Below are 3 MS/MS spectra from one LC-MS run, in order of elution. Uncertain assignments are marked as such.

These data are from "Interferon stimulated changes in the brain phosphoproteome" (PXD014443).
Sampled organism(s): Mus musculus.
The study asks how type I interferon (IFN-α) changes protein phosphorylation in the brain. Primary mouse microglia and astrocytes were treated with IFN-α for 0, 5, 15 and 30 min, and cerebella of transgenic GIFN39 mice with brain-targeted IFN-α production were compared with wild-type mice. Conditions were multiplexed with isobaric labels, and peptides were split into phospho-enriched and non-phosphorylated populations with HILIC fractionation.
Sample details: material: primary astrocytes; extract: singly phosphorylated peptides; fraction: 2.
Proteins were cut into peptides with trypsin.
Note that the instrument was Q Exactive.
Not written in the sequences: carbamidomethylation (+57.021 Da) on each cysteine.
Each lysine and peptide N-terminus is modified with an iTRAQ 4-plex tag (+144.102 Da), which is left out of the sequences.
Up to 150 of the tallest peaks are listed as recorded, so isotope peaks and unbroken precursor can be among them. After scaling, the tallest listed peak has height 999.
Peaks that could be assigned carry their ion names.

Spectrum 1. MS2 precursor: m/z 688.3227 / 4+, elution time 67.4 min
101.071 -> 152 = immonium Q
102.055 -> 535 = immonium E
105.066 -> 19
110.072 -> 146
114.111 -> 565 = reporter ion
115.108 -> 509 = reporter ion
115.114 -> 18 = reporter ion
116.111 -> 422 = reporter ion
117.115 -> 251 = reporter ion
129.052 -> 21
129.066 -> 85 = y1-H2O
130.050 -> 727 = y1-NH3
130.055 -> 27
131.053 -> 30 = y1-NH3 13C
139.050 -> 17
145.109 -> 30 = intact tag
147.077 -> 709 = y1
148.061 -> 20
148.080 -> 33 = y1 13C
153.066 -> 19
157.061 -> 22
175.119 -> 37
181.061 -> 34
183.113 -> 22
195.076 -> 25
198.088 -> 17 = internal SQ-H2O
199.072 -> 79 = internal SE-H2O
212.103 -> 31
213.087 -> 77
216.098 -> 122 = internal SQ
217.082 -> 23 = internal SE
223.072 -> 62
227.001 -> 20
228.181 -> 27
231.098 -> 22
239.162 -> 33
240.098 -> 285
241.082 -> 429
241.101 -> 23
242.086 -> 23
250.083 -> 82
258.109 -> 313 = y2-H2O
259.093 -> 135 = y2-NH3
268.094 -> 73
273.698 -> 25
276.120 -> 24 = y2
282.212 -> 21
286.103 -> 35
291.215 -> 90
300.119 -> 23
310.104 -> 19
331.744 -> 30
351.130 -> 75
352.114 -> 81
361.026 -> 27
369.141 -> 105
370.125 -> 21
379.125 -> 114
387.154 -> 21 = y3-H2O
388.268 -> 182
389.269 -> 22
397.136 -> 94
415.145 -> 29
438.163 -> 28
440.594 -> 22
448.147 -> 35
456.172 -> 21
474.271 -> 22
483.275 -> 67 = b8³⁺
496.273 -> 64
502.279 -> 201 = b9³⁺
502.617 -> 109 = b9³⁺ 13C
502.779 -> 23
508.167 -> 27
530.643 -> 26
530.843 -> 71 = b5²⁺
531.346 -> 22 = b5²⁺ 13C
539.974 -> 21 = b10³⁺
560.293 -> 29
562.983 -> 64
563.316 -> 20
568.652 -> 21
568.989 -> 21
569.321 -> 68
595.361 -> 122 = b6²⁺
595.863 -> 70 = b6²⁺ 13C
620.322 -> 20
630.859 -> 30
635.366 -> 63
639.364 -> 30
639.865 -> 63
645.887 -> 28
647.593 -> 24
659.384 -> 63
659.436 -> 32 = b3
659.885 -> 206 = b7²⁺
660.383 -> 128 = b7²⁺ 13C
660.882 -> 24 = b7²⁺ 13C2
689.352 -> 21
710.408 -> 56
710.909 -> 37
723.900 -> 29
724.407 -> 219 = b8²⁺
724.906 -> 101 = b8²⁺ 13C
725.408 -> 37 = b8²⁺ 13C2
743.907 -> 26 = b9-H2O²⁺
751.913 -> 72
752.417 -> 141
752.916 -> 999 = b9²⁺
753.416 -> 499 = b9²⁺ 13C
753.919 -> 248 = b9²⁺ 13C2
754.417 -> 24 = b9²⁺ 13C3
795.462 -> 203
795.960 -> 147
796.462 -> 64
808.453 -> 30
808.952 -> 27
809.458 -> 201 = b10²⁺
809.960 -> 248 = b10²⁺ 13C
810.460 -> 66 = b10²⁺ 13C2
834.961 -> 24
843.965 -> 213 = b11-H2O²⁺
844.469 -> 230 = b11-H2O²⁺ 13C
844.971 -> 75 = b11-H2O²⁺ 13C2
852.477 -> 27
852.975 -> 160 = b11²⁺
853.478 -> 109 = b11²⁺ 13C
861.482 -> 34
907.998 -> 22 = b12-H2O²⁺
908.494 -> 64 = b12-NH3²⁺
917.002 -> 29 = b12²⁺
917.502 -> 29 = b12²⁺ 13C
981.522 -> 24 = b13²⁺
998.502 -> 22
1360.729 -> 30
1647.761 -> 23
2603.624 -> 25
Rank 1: KLEKEEEEGISQES[Phospho]SEEEQ picked at isotope +1 (50%); KLEKEEEEGISQESS[Phospho]EEEQ picked at isotope +1 (45%)
The peaks do not settle the modification site.

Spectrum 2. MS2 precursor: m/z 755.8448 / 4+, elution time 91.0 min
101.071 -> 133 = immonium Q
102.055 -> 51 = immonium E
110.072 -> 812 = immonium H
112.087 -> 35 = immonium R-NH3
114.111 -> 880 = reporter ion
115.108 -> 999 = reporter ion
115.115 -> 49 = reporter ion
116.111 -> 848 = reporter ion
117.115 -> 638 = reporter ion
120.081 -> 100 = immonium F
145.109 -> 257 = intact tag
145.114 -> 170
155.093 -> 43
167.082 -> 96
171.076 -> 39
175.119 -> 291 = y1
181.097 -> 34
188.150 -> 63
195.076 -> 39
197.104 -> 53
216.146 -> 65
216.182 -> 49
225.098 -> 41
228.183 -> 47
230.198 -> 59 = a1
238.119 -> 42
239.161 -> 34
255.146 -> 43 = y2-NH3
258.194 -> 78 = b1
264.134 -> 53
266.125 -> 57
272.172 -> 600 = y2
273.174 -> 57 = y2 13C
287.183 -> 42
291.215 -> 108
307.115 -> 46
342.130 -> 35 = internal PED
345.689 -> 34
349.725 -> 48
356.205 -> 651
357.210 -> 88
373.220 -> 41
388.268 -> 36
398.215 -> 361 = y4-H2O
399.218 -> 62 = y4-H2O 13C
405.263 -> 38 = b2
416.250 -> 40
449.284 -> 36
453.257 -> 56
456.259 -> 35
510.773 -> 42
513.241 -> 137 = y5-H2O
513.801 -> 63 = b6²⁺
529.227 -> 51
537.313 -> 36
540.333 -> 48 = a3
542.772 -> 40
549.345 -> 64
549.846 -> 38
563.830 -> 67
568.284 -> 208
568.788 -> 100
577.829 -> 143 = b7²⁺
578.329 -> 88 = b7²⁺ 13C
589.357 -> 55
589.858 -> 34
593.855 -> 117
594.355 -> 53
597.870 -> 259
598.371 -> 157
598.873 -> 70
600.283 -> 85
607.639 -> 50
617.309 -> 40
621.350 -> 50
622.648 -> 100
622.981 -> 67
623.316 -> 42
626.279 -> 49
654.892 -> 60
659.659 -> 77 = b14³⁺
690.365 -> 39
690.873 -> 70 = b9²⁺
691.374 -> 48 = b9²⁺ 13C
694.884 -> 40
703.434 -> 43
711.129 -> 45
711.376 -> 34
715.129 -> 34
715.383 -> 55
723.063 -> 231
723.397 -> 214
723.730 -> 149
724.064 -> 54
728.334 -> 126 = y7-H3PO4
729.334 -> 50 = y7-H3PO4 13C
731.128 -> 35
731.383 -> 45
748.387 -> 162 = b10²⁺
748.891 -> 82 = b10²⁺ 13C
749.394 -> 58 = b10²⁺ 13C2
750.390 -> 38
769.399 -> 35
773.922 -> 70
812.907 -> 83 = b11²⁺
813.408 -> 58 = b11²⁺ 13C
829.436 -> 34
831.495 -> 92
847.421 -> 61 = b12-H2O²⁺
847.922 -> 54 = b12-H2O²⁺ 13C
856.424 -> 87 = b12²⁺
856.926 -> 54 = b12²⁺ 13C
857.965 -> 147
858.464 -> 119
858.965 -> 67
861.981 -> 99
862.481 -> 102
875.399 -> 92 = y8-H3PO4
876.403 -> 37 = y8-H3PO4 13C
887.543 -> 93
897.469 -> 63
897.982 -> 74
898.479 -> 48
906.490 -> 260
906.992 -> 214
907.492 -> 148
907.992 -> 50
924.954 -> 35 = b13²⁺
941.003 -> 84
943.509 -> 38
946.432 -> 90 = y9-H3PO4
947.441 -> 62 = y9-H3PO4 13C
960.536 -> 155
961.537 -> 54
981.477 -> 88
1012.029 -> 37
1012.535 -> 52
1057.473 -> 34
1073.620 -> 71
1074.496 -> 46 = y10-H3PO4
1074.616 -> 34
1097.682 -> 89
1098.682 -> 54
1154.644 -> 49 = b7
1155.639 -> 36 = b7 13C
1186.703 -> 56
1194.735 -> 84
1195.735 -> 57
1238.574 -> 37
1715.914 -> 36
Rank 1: IFYGEKQPEDESHQAFS[Phospho]QN[Deamidated]GSPR (75%); IFYGEKQPEDESHQAFS[Phospho]Q[Deamidated]NGSPR (15%)
From protein: Membrane-associated guanylate kinase, WW and PDZ domain-containing protein 3 (Magi3, Q9EQJ9)

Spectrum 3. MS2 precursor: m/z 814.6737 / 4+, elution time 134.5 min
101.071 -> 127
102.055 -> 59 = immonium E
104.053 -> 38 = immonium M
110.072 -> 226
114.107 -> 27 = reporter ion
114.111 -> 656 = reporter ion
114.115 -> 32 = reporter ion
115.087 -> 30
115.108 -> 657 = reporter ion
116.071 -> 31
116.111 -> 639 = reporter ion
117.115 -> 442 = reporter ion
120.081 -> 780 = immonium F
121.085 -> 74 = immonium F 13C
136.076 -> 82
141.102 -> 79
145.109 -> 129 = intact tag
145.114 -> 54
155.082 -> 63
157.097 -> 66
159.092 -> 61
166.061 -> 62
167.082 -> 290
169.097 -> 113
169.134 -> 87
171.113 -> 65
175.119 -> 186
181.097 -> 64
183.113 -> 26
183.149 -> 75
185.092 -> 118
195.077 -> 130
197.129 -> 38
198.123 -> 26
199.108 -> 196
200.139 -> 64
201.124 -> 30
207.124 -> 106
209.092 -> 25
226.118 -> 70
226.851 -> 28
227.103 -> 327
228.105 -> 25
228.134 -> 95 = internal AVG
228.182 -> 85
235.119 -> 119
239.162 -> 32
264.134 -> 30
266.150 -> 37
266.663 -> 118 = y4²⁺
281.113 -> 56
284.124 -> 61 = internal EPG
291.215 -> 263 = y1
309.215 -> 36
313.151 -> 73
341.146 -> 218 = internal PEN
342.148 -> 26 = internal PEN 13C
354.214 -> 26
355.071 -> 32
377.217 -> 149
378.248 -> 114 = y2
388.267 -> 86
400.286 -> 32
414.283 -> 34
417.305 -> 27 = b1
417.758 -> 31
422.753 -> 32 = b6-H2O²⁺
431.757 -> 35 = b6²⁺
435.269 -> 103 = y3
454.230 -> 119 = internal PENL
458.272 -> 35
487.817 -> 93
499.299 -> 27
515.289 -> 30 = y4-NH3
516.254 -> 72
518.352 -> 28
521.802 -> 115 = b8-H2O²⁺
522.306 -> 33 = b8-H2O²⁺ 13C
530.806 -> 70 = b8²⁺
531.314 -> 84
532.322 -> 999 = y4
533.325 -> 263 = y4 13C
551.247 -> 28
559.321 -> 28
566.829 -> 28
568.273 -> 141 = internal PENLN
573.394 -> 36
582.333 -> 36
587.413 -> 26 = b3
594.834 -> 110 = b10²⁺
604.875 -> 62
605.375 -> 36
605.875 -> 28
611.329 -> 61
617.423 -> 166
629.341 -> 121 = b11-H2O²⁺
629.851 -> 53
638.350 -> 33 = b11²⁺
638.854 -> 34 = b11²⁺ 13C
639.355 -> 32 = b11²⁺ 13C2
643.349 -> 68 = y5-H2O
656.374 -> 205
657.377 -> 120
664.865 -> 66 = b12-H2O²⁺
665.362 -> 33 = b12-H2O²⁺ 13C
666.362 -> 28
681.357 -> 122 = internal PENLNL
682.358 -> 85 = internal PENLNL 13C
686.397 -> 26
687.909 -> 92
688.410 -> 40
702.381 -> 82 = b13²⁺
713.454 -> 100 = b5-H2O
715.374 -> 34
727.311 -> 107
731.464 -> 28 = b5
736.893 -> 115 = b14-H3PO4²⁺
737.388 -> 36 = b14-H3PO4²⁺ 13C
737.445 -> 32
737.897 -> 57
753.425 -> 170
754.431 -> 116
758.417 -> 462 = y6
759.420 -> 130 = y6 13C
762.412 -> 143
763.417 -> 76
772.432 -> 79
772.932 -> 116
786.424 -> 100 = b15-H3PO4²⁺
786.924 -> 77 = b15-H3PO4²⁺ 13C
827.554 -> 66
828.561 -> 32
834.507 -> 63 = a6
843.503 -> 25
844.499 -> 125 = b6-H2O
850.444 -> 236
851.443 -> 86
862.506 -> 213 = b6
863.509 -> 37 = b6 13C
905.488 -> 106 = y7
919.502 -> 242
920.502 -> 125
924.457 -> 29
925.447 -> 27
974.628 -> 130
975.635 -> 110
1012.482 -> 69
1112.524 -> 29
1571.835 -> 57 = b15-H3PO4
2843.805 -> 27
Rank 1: KAVGSMPTAGSAGS[Phospho]VPENLNLFPEPGSK picked at isotope +1 (40%); KAVGSMPTAGS[Phospho]AGSVPENLNLFPEPGSK picked at isotope +1 (35%); anything else (25%)
The peaks do not settle the modification site.